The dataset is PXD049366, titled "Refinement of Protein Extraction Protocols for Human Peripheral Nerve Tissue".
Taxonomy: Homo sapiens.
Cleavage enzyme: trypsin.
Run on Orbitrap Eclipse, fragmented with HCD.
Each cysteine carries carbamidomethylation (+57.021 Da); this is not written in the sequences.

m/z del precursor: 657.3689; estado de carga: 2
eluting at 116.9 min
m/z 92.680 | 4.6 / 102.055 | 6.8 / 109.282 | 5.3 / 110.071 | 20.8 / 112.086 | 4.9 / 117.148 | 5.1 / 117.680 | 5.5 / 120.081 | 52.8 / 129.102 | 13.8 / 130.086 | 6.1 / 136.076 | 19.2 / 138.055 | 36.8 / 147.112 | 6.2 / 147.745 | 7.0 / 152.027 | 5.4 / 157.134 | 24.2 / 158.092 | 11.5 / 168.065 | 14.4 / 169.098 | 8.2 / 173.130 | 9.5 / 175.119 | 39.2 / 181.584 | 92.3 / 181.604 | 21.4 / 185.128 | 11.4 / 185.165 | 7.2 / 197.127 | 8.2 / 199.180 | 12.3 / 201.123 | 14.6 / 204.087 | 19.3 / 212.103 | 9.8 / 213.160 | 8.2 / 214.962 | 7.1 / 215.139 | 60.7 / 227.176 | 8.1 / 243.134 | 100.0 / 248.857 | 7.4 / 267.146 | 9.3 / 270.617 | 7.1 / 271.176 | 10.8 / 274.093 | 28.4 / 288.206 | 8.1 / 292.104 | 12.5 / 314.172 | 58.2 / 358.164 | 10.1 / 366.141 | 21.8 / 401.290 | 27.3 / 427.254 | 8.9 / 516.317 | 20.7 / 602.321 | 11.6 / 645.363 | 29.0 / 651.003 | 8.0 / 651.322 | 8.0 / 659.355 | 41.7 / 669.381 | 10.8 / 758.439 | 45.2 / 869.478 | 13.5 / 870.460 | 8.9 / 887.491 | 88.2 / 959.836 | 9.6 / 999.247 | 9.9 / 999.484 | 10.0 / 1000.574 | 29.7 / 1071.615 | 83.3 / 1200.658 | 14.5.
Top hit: IQ(deam)AIELEDLLR (confident, 99%)
Modifications: deamidation on Q2
Molecular formula: C58H100N14O20
Calculated mass: 1312.7238 Da
Intensity explained: 56%
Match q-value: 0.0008
Protein match: Biglycan (BGN, P21810)
Position in protein: 241-251
Protein's organism: Homo sapiens
Precursor neutral mass: 1312.723 Da
Residues whose order the peaks leave open: none
Identified fragments: b2 (243.134), y7 (887.491), y9 (1071.615), a2 (215.139), b3 (314.172), y6 (758.439), y1 (175.119), y8 (1000.574), y5 (645.363), y3 (401.290), internal-AI-CO (157.134), y4 (516.317), y10 (1200.658), y7-H2O (869.478), internal-LL-CO (199.180), y1-NH3 (158.092), internal-AI (185.128), b6 (669.381), y2-NH3 (271.176), internal-LED (358.164), b4 (427.254), y7-NH3 (870.460), y2 (288.206), internal-LL (227.176), imm(E) (102.055), imm(R-NH3) (112.086)